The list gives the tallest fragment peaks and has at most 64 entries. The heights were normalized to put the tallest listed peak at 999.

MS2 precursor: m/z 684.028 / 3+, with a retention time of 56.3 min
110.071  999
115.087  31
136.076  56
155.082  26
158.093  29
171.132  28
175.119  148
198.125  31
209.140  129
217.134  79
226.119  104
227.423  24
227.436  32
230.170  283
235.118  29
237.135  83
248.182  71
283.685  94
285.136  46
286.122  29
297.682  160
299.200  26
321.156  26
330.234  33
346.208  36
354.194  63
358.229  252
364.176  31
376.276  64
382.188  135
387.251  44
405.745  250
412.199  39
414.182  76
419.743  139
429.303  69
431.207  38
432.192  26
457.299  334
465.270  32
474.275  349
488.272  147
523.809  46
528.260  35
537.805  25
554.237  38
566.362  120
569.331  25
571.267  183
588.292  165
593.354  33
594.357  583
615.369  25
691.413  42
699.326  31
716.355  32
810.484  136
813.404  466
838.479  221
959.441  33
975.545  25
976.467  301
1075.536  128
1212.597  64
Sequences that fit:
- (+229.16)-QVHPFHVYPQPGMQR	0.99
Monoisotopic mass: 2049.0570 Da
Cleavages seen: 11 of 14
Protein: BAG family molecular chaperone regulator 3 (BAG3, O95817)
Protein positions: 107-121
Species: Homo sapiens
Residues the ladder does not order: P11-Q14
Assignments: 110.07: imm H | 136.08: imm Y | 155.08: PG internal | 158.09: y1-NH3 | 175.12: y1 | 198.13: PQ-CO internal | 209.14: VH-CO internal | 226.12: PQ internal | 230.17: whole tag | 235.12: HP internal | 237.14: VH internal | 285.14: FH internal | 286.12: PGM internal | 297.68: b3^2+ | 330.23: a1 | 346.21: b4^2+ | 358.23: b1 | 382.19: HPF internal | 414.18: QPGM internal | 419.74: b5^2+ | 429.30: a2 | 457.30: b2 | 488.27: b6^2+ | 537.81: b7^2+ | 566.36: a3 | 571.27: y5-NH3 | 588.29: y5 | 594.36: b3 | 691.41: b4 | 699.33: y6-NH3 | 716.36: y6 | 810.48: a5 | 813.40: y7 | 838.48: b5 | 959.44: y8-NH3 | 975.55: b6 | 976.47: y8 | 1075.54: y9 | 1212.60: y10

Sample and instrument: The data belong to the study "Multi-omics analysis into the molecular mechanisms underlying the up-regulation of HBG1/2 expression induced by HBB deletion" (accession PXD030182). The biological source of the sample is Homo sapiens. Sample conditions: strain: HUDEP2; material: cells; mixed conditions: wild type and HBB knockout. Enzyme used for proteolysis: trypsin. Acquisition: HCD on LTQ Orbitrap.